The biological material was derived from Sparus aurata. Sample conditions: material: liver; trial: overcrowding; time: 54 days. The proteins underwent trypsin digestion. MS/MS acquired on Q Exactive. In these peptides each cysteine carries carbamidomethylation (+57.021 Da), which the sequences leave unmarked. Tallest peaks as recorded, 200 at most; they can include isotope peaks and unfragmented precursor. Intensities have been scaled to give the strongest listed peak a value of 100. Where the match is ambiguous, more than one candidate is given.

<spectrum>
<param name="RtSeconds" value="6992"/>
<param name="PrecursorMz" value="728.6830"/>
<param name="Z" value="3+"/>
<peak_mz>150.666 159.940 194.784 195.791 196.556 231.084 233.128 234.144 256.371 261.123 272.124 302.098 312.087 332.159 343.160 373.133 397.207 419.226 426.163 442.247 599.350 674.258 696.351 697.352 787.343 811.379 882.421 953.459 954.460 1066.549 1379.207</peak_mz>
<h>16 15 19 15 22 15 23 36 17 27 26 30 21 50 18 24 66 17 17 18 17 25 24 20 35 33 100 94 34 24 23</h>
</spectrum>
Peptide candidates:
* AAEATDDIPYAIAADDAIYSK | 99%
Modified residues: none
Formula: C96H146N22O36
Theoretical neutral mass: 2183.0270 Da
Precursor mass error: +0.1 ppm
Matched intensity: 77%
Bonds covered: 11 of 20
Protein match: Protein disulfide-isomerase (P4HB, A0A671TNP4)
Location: 173-193
Annotated peaks: 882.421 y8, 953.459 y9, 397.207 y3, 332.159 PYA internal, 234.144 y2, 787.343 b8, 954.460 y9 iso1, 811.379 y7, 302.098 ADD internal, 261.123 PY internal, 272.124 b3, 674.258 b7, 1066.549 y10, 696.351 y6, 373.133 AADD internal, 233.128 PY-CO internal, 697.352 y6 iso1, 343.160 b4, 419.226 YAIA internal